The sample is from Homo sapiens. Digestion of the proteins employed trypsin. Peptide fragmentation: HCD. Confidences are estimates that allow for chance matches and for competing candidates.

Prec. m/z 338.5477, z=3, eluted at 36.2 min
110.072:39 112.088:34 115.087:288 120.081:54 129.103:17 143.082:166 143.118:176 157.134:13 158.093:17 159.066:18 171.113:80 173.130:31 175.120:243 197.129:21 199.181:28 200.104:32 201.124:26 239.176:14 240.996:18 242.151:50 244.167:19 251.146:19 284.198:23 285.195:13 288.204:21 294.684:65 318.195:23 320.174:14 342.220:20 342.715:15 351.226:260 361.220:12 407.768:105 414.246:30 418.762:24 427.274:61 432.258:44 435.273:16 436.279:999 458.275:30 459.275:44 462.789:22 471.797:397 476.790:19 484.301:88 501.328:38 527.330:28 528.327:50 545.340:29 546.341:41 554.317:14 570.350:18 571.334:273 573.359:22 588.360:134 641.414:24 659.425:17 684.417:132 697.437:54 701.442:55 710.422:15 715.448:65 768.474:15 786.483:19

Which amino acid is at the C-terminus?
R = arginine.

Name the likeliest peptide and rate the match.
1. AAGLLSGLRR, probability 99%

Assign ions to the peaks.
175.120 is y1, 501.328 is y4, 588.360 is y5, 294.684 is y5²⁺, 701.442 is y6, 351.226 is y6²⁺, 407.768 is y7²⁺, 436.279 is y8²⁺, 471.797 is y9²⁺, 143.082 is b2, 200.104 is b3, 158.093 is y1-NH3, 484.301 is y4-NH3, 570.350 is y5-H2O, 571.334 is y5-NH3, 684.417 is y6-NH3, 342.220 is y6-H2O²⁺, 342.715 is y6-NH3²⁺, 462.789 is y9-H2O²⁺, 115.087 is a2, 143.118 is internal GL-CO, 171.113 is internal GL, 173.130 is internal LS-CO, 201.124 is internal LS, 242.151 is internal AGL, 284.198 is internal GLL, 414.246 is internal SGLR, 112.088 is imm(R-NH3)

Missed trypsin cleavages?
1, on the C-terminal side of R9.